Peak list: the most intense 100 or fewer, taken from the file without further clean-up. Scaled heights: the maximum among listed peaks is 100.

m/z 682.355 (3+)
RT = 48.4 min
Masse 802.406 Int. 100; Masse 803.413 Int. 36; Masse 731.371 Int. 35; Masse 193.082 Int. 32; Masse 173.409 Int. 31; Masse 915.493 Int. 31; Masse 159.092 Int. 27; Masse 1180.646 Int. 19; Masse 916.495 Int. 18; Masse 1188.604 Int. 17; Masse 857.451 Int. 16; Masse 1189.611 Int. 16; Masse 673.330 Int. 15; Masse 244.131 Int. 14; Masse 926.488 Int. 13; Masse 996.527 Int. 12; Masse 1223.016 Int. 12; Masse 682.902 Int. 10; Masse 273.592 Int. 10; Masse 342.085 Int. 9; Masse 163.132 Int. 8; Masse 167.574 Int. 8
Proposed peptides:
* GVSMAQVALSWLADRPAVSS (prob. 0.90)
Calculated monoisotopic mass: 2044.0412 Da | Bonds covered: 7 of 19 | From protein: L-glyceraldehyde 3-phosphate reductase (gpr4, A0A0D8FRD9) | Protein's organism: Ferrimicrobium acidiphilum | Cleavage: one end was not made by the enzyme | Residues whose order the peaks leave open: G1-S3, M4-V7, A8-L9, S10-W11, D14-V18
Interpreted peaks: 159.092 is imm. W; 193.082 is y2; 244.131 is b3; 673.330 is b7; 731.371 is y7; 802.406 is y8; 803.413 is y8 iso1; 857.451 is b9; 915.493 is y9; 916.495 is y9 iso1; 926.488 is b10-H2O; 1188.604 is y11; 1189.611 is y11 iso1

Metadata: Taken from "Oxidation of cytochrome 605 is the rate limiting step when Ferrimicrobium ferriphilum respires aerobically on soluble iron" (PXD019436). The analysed material came from Ferrimicrobium acidiphilum DSM 19497. Experimental condition: strain: DSM 19497; material: cells. Proteolysis was carried out with trypsin. Setup: Orbitrap Fusion, HCD.